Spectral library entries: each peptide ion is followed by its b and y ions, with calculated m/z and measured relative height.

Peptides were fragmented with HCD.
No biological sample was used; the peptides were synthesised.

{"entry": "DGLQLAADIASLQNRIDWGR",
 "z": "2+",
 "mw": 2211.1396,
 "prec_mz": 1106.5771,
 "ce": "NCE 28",
 "peaks": [[175.1190, 0.05, "y1"], [232.1404, 0.02, "y2"], [286.1397, 0.03, "b3"], [414.1983, 0.03, "b4"], [418.2197, 1.00, "y3"], [527.2824, 0.03, "b5"], [533.2466, 0.04, "y4"], [598.3195, 0.04, "b6"], [646.3307, 0.01, "y5"], [669.3566, 0.02, "b7"], [714.8890, 0.67, "y12^2"], [772.4024, 0.04, "y13^2"], [784.3835, 0.05, "b8"], [807.9210, 0.01, "y14^2"], [843.4395, 0.01, "y15^2"], [897.4677, 0.02, "b9"], [899.9816, 0.01, "y16^2"], [968.5048, 0.01, "b10"], [1020.5529, 0.02, "y18^2"], [1049.0636, 0.79, "y19^2"], [1244.6494, 0.01, "y10"], [1315.6865, 0.01, "y11"], [1428.7706, 0.03, "y12"], [1679.9075, 0.01, "b16"], [1794.9344, 0.12, "b17"]]}

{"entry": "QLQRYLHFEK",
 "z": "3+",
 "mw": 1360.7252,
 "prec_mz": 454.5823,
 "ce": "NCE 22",
 "peaks": [[147.1128, 0.30, "y1"], [242.1499, 0.13, "b2"], [263.6584, 0.03, "b4^2"], [276.1554, 0.05, "y2"], [280.6450, 0.16, "y4^2"], [337.1870, 0.02, "y5^2"], [345.1901, 0.06, "b5^2"], [401.7321, 0.08, "b6^2"], [423.2238, 0.28, "y3"], [470.2616, 0.18, "b7^2"], [496.7693, 0.14, "y7^2"], [543.7958, 0.08, "b8^2"], [560.2827, 0.50, "y4"], [560.7985, 1.00, "y8^2"], [608.3171, 0.53, "b9^2"], [617.3406, 0.58, "y9^2"], [673.3668, 0.67, "y5"], [689.3729, 0.07, "b5"], [802.4570, 0.07, "b6"], [836.4301, 0.03, "y6"]]}

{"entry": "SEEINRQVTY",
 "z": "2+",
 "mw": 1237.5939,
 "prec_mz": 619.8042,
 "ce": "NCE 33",
 "peaks": [[182.0812, 0.63, "y1"], [217.0819, 1.00, "b2"], [283.1288, 0.82, "y2"], [346.1245, 0.50, "b3"], [365.1799, 0.04, "b6^2"], [429.2092, 0.12, "b7^2"], [459.2086, 0.05, "b4"], [478.7434, 0.03, "b8^2"], [529.2673, 0.05, "b9^2"], [573.2515, 0.02, "b5"], [666.3569, 0.13, "y5"], [729.3526, 0.30, "b6"], [780.3999, 0.67, "y6"], [857.4112, 0.66, "b7"], [893.4839, 0.49, "y7"], [956.4796, 0.76, "b8"], [1022.5266, 0.69, "y8"], [1057.5272, 0.22, "b9"]]}

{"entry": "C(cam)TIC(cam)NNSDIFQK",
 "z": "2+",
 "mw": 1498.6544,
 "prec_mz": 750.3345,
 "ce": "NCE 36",
 "peaks": [[147.1128, 0.37, "y1"], [262.0856, 1.00, "b2"], [275.1714, 0.30, "y2"], [375.1697, 0.26, "b3"], [422.2398, 0.83, "y3"], [535.3239, 0.40, "y4"], [650.3508, 0.16, "y5"], [737.3828, 0.26, "y6"], [851.4258, 0.16, "y7"], [965.4687, 0.24, "y8"], [1125.4994, 0.49, "y9"], [1238.5834, 0.14, "y10"]]}

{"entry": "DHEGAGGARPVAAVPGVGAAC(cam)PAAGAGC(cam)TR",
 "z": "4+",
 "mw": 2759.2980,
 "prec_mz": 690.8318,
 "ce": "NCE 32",
 "peaks": [[175.1190, 0.03, "y1"], [253.0931, 0.13, "b2"], [382.1357, 0.06, "b3"], [430.7058, 0.23, "y9^2"], [439.1572, 0.02, "b4"], [493.2188, 0.08, "y4"], [510.1943, 0.03, "b5"], [510.7211, 0.08, "y10^2"], [514.5988, 0.03, "b17^3"], [533.6060, 0.08, "b18^3"], [557.2850, 0.04, "b19^3"], [559.7705, 0.05, "b12^2"], [564.2559, 0.05, "y5"], [580.9641, 0.02, "b20^3"], [595.2891, 0.45, "b13^2"], [621.2773, 0.28, "y6"], [644.8233, 0.92, "b14^2"], [690.3376, 0.20, "b23^3"], [692.3145, 0.23, "y7"], [721.8604, 0.35, "b16^2"], [763.3516, 0.13, "y8"], [771.3946, 0.10, "b17^2"], [799.9053, 0.28, "b18^2"], [821.8931, 0.02, "y18^2"], [835.4239, 0.12, "b19^2"], [851.3754, 0.02, "b9"], [860.4043, 1.00, "y9"], [870.9424, 0.09, "b20^2"], [950.9578, 0.03, "b21^2"], [1020.4349, 0.14, "y10"], [1091.4720, 0.06, "y11"], [1189.5708, 0.07, "b13"], [1219.5306, 0.02, "y13"], [1288.6393, 0.39, "b14"]]}

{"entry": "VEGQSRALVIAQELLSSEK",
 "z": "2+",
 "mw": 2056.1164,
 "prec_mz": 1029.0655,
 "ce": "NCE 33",
 "peaks": [[147.1128, 0.25, "y1"], [229.1183, 0.13, "b2"], [276.1554, 0.22, "y2"], [363.1874, 0.42, "y3"], [450.2195, 1.00, "y4"], [470.7642, 0.05, "b9^2"], [501.2303, 0.04, "b5"], [527.3062, 0.16, "b10^2"], [562.8248, 0.06, "b11^2"], [563.3035, 0.50, "y5"], [626.8541, 0.19, "b12^2"], [657.3315, 0.11, "b6"], [676.3876, 0.26, "y6"], [691.3754, 0.44, "b13^2"], [728.3686, 0.03, "b7"], [747.9174, 0.06, "b14^2"], [805.4302, 0.12, "y7"], [841.4526, 0.23, "b8"], [915.0100, 0.37, "y17^2"], [940.5211, 0.59, "b9"], [1004.5259, 0.32, "y9"], [1053.6051, 0.62, "b10"], [1117.6100, 0.19, "y10"], [1124.6422, 0.37, "b11"], [1216.6783, 0.10, "y11"], [1252.7008, 0.16, "b12"], [1381.7434, 0.33, "b13"], [1494.8275, 0.15, "b14"], [1607.9115, 0.13, "b15"]]}

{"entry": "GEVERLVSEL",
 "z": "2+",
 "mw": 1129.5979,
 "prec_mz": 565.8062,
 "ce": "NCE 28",
 "peaks": [[132.1019, 0.41, "y1"], [187.0713, 0.36, "b2"], [261.1445, 0.06, "y2"], [286.1397, 0.06, "b3"], [342.6874, 0.03, "b6^2"], [348.1765, 0.15, "y3"], [392.2216, 0.01, "b7^2"], [415.1823, 0.02, "b4"], [435.7376, 0.01, "b8^2"], [571.2834, 0.25, "b5"], [684.3675, 0.36, "b6"], [716.4301, 0.14, "y6"], [783.4359, 1.00, "b7"], [845.4727, 0.39, "y7"], [870.4680, 0.49, "b8"], [944.5411, 0.55, "y8"], [999.5106, 0.82, "b9"]]}

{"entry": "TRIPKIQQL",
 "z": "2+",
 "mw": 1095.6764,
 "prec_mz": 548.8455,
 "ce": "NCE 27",
 "peaks": [[132.1019, 0.23, "y1"], [258.1561, 0.28, "b2"], [260.1605, 0.61, "y2"], [355.2396, 0.03, "b6^2"], [371.2401, 0.59, "b3"], [388.2191, 0.26, "y3"], [419.2689, 0.24, "b7^2"], [468.2929, 0.08, "b4"], [483.2982, 0.68, "b8^2"], [498.3217, 0.04, "y8^2"], [501.3031, 0.08, "y4"], [596.3879, 0.58, "b5"], [629.3981, 0.04, "y5"], [709.4719, 0.84, "b6"], [726.4509, 0.31, "y6"], [837.5305, 1.00, "b7"], [839.5349, 0.16, "y7"]]}

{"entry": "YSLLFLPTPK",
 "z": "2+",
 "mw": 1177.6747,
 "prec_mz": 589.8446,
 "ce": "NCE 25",
 "peaks": [[147.1128, 0.01, "y1"], [244.1656, 0.14, "y2"], [251.1026, 0.35, "b2"], [345.2133, 0.03, "y3"], [351.7129, 0.01, "y6^2"], [364.1867, 0.30, "b3"], [408.2549, 0.02, "y7^2"], [442.2660, 0.30, "y4"], [464.7969, 0.08, "y8^2"], [477.2708, 0.13, "b4"], [508.3130, 0.01, "y9^2"], [555.3501, 0.32, "y5"], [624.3392, 0.05, "b5"], [702.4185, 1.00, "y6"], [737.4232, 0.03, "b6"], [815.5026, 0.53, "y7"], [834.4760, 0.01, "b7"], [928.5866, 0.33, "y8"], [935.5237, 0.01, "b8"], [1015.6187, 0.16, "y9"], [1032.5764, 0.01, "b9"]]}

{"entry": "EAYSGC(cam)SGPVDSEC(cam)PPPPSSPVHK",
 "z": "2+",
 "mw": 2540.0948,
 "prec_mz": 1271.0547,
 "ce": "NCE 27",
 "peaks": [[284.1717, 0.10, "y2"], [480.2929, 0.22, "y4"], [567.3250, 0.10, "y5"], [668.2344, 0.05, "b6"], [751.4097, 0.16, "y7"], [755.2665, 0.05, "b7"], [812.2880, 0.06, "b8"], [848.4625, 0.30, "y8"], [865.4143, 0.04, "y16^2"], [893.9250, 0.07, "y17^2"], [937.4411, 0.13, "y18^2"], [945.5153, 0.38, "y9"], [1008.4091, 0.10, "b10"], [1017.4564, 0.06, "y19^2"], [1042.5680, 1.00, "y10"], [1045.9672, 0.15, "y20^2"], [1089.4832, 0.24, "y21^2"], [1123.4360, 0.17, "b11"], [1171.0148, 0.12, "y22^2"], [1198.0020, 0.06, "b23^2"], [1202.5986, 0.23, "y11"], [1206.5333, 0.06, "y23^2"], [1331.6412, 0.04, "y12"], [1339.5107, 0.04, "b13"], [1418.6732, 0.29, "y13"], [1499.5414, 0.17, "b14"], [1533.7002, 0.15, "y14"], [1596.5941, 0.04, "b15"], [1729.8214, 0.09, "y16"], [1786.8429, 0.06, "y17"], [1873.8749, 0.05, "y18"]]}

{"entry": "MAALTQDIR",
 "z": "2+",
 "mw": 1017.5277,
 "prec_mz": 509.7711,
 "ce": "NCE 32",
 "peaks": [[175.1190, 0.14, "y1"], [203.0849, 0.67, "b2"], [274.1220, 0.67, "b3"], [288.2030, 0.79, "y2"], [316.6718, 0.03, "y5^2"], [373.2138, 0.03, "y6^2"], [387.2061, 0.04, "b4"], [403.2299, 0.07, "y3"], [531.2885, 0.19, "y4"], [632.3362, 0.91, "y5"], [745.4203, 0.54, "y6"], [816.4574, 1.00, "y7"], [887.4945, 0.52, "y8"]]}

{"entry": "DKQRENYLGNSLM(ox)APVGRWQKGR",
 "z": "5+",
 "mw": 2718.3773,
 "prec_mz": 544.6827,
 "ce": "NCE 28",
 "peaks": [[175.1190, 0.02, "y1"], [244.1292, 0.01, "b2"], [360.2354, 0.01, "y3"], [361.8772, 0.16, "y9^3"], [372.1878, 0.01, "b3"], [385.5562, 0.02, "y10^3"], [406.8669, 0.01, "b10^3"], [434.5680, 0.04, "y11^3"], [435.8776, 0.05, "b11^3"], [444.2516, 0.05, "y7^2"], [467.7225, 0.01, "b7^2"], [472.2627, 0.01, "y12^3"], [473.5723, 0.01, "b12^3"], [493.7858, 0.05, "y8^2"], [501.2734, 0.01, "y13^3"], [522.5840, 0.02, "b13^3"], [524.2645, 0.03, "b8^2"], [539.2877, 0.01, "y14^3"], [542.3121, 1.00, "y9^2"], [552.7753, 0.04, "b9^2"], [577.8307, 0.48, "y10^2"], [609.7968, 0.15, "b10^2"], [651.3484, 0.68, "y11^2"], [653.3127, 0.46, "b11^2"], [707.8904, 0.02, "y12^2"], [709.8548, 0.14, "b12^2"], [783.3725, 0.05, "b13^2"], [818.8911, 0.01, "b14^2"], [836.9387, 0.01, "y15^2"], [934.4377, 0.01, "b7"]]}

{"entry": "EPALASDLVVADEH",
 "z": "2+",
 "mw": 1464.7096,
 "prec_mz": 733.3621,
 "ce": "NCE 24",
 "peaks": [[156.0768, 0.10, "y1"], [285.1194, 0.11, "y2"], [298.1397, 0.11, "b3"], [400.1463, 0.13, "y3"], [411.2238, 0.06, "b4"], [471.1834, 0.34, "y4"], [482.2609, 0.09, "b5"], [570.2518, 0.44, "y5"], [584.7958, 0.07, "y11^2"], [668.8408, 0.08, "y13^2"], [669.3203, 0.26, "y6"], [782.4043, 0.15, "y7"], [896.4724, 0.07, "b9"], [897.4312, 0.27, "y8"], [984.4633, 1.00, "y9"], [1055.5004, 0.73, "y10"], [1168.5845, 0.10, "y11"]]}

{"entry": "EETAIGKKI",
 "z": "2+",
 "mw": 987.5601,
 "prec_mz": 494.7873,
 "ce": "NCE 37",
 "peaks": [[132.1019, 0.14, "y1"], [259.0925, 0.47, "b2"], [260.1969, 0.95, "y2"], [279.7023, 0.05, "y5^2"], [315.2209, 0.14, "y6^2"], [360.1401, 0.13, "b3"], [365.7447, 0.08, "y7^2"], [388.2918, 0.21, "y3"], [429.2400, 0.10, "b8^2"], [430.2660, 0.01, "y8^2"], [431.1772, 0.08, "b4"], [445.3133, 1.00, "y4"], [544.2613, 0.01, "b5"], [558.3973, 0.54, "y5"], [629.4344, 0.35, "y6"], [730.4822, 0.40, "y7"], [857.4727, 0.11, "b8"], [859.5247, 0.04, "y8"]]}